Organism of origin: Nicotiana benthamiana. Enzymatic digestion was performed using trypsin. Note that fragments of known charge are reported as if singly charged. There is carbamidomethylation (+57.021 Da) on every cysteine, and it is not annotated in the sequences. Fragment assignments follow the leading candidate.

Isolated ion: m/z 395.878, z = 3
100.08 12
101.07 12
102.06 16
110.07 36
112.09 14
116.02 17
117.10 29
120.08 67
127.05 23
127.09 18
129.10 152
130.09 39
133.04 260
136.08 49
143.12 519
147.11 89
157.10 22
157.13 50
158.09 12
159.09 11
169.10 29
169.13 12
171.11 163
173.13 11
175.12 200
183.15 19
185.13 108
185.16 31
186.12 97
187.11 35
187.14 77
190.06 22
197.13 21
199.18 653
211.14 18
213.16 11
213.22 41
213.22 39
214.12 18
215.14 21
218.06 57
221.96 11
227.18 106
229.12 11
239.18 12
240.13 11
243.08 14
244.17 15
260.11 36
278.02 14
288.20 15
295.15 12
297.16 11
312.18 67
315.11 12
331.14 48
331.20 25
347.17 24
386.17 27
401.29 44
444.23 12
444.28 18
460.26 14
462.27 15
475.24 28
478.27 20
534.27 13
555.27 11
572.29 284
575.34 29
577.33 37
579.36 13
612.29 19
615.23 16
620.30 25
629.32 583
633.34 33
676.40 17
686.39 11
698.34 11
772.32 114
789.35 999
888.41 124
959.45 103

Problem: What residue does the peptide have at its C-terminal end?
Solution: R = arginine.

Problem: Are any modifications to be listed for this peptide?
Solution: No, none to report.

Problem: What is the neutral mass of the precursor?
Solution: 1184.612 Da, the result of (m/z minus 1.00728) times 3.

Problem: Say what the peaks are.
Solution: {"imm(H)": 110.07, "imm(R-NH3)": 112.09, "imm(C(cam))": 133.04, "imm(Y)": 136.08, "internal AV-CO": 143.12, "internal IA-CO": 157.13, "y1-NH3": 158.09, "internal AV": 171.11, "y1": 175.12, "internal IA": 185.13, "internal CG-CO": 190.06, "a2": 199.18, "internal CG": 218.06, "b2": 227.18, "internal VC": 260.11, "y2-NH3": 295.15, "y2": 312.18, "internal CGP": 315.11, "internal AVC": 331.14, "internal IAVC": 444.23, "y3": 475.24, "y4-NH3": 555.27, "y4": 572.29, "y5-NH3": 612.29, "y5": 629.32, "y6-NH3": 772.32, "y6": 789.35, "y7": 888.41, "y8": 959.45}

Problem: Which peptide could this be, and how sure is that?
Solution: LIAVCGPYHR
P(correct): 99%

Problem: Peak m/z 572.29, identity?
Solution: Identity of m/z 572.29: y4 - the last 4 residues (PYHR), charge 1+.

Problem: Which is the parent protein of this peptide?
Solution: Clustered mitochondria protein homolog isoform X1 (LOC104234895, A0A1U7X404, Nicotiana sylvestris), residues 910 to 919; the same sequence is also encoded elsewhere (other genes: 2).

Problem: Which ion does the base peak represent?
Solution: m/z 789.35 is due to y6, that is, the last 6 residues (CGPYHR), charge 1+.

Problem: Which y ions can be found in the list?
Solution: y1, y2, y3, y4, y5, y6, y7 and y8.